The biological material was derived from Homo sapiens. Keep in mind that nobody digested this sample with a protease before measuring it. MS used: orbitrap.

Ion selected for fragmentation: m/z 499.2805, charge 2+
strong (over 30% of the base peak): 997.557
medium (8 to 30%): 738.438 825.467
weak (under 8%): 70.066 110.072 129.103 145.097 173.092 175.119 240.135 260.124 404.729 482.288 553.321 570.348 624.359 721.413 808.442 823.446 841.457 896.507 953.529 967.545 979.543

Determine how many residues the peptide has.
10 amino acid residues.

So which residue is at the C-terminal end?
Arginine, symbol R.

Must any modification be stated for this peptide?
Modifications to report: none.

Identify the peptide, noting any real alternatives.
TASPAAPARR
Confidence: 99%
Could also be: none in contention

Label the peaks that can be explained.
70.066 → Imm-P
145.097 → a2
173.092 → b2
175.119 → y1
240.135 → internal-PAA
260.124 → b3
404.729 → y8-NH3^2
482.288 → y4-NH3
553.321 → y5-NH3
570.348 → y5
624.359 → y6-NH3
721.413 → y7-NH3
738.438 → y7
808.442 → y8-NH3
823.446 → b9
825.467 → y8
896.507 → y9
997.557 → precursor

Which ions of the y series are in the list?
y1, y5, y7, y8 and y9.